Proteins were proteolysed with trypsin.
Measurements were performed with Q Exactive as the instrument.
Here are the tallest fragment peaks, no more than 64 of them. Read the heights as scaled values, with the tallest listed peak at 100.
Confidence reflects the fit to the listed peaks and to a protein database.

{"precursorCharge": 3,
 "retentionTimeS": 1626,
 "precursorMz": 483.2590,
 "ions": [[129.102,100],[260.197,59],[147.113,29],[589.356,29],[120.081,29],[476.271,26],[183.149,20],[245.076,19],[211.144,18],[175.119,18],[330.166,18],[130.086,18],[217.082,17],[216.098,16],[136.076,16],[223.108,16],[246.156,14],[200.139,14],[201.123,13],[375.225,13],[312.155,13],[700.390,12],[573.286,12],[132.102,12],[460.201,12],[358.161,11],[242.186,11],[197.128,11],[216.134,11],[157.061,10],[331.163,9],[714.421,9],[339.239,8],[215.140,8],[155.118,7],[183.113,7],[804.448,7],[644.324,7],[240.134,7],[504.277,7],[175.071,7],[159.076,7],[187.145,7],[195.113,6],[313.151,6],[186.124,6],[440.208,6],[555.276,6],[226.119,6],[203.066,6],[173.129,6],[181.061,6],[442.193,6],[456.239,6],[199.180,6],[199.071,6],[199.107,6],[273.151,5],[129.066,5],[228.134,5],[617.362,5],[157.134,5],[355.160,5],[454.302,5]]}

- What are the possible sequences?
  SKDELASQLTDLK
Conf.: very strong

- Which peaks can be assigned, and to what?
  147.113: y1+ +K, 260.197: y2+ +L, 375.225: y3+ +D, 476.271: y4+ +T, 589.356: y5+ +L, 804.448: y7+ +SQ, 216.134: b2+ +SK, 331.163: b3+ +D, 460.201: b4+ +E, 573.286: b5+ +L, 644.324: b6+ +A, 129.102: y1-H2O+, 130.086: y1-NH3+, 242.186: y2-H2O+, 700.390: y6-NH3+, 199.107: b2-NH3+, 313.151: b3-H2O+, 442.193: b4-H2O+, 555.276: b5-H2O+, 312.155: internal LTD-H2O, 330.166: internal LTD, 358.161: internal DEL